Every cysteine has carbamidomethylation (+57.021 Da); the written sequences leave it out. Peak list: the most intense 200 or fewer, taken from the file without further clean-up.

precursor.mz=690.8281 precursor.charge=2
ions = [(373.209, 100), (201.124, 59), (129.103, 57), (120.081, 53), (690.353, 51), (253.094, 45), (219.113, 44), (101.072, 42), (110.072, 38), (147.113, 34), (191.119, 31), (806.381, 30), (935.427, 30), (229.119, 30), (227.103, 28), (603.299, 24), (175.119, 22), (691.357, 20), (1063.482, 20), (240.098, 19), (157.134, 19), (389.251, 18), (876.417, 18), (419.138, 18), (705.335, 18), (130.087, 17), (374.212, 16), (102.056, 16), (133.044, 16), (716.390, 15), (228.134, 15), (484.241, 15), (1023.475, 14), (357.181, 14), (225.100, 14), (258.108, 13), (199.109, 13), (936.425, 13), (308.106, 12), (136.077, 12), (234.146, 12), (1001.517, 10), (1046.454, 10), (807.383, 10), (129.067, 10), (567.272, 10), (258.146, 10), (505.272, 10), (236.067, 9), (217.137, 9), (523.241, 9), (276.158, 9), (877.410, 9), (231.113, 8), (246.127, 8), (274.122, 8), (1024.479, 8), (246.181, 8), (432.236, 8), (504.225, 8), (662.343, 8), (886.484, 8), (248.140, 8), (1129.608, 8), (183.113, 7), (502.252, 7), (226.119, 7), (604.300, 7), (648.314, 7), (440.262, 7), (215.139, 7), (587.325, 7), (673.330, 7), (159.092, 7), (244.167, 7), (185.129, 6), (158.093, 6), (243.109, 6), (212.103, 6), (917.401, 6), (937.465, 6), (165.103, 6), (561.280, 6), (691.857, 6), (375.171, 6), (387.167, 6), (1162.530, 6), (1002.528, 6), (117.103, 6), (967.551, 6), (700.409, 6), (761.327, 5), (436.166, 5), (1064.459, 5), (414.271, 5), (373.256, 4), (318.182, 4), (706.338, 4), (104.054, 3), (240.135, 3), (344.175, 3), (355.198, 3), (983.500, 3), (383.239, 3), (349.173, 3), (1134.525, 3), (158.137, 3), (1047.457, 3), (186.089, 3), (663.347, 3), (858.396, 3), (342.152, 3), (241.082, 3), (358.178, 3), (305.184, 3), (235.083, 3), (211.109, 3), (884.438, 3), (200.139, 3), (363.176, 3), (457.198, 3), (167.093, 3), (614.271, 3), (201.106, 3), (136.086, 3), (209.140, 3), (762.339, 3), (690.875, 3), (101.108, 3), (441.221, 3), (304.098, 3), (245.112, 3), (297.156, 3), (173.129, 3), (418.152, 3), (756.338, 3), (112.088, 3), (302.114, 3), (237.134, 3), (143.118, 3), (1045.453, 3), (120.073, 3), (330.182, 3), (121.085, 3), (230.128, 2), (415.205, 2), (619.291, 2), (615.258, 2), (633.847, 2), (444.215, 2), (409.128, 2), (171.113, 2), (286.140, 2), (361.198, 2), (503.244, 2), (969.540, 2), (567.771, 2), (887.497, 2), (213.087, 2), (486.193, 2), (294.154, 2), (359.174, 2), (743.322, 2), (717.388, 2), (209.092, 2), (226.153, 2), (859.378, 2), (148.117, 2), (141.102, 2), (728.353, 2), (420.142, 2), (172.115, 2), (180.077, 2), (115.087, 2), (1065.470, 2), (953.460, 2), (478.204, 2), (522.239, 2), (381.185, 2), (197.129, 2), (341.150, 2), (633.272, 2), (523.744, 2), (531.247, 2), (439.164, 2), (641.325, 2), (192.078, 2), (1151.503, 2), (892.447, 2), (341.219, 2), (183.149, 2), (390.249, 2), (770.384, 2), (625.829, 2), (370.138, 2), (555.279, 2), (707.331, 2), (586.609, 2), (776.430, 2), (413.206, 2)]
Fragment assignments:
ion	m/z
imm F	120.081
b2	219.113
imm Q	101.072
a2	191.119
y7	806.381
y8	935.427
y1	175.119
y9	1063.482
y6	705.335
imm E	102.056
y8 iso1	936.425
y9-NH3	1046.454
y7 iso1	807.383
y9-H2O++	523.241
y3	432.236
y5	648.314
imm W	159.092
y1-NH3	158.093
y4	561.280
EAW internal	387.167
b3	318.182
y6 iso1	706.338
y2-NH3	344.175
y9-NH3 iso1	1047.457
imm R-NH3	112.088
imm F iso1	121.085
y3-NH3	415.205
y2	361.198
y9-H2O++ iso1	523.744
First choice: FAVQETGSEAWR
Assignment confidence: very high
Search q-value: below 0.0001 | Protein match: DUF1750-domain-containing protein (NCU03101, Q7SFZ3) | Taxon: Neurospora crassa | Observed mass: 1379.642 Da | Order not fixed by the main ion series: F1-A2
Probable co-eluting peptide: VEQFCITEPEK [z=2] - y1 147.113, b2 229.119, y2 276.158, y3 373.209, y4 502.252, y5 603.299, y7 876.417

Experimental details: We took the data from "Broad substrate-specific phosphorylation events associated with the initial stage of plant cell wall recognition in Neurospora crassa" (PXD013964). The sample was taken from Neurospora crassa. Experimental condition: strain: FGSC 2489; genotype: wild type; medium: Vogel's salts, pre-grown on 2% sucrose; treatment: cellobiose; dose: 0.5%; time: 2 minute. The protease used was trypsin. These spectra were measured on Q Exactive.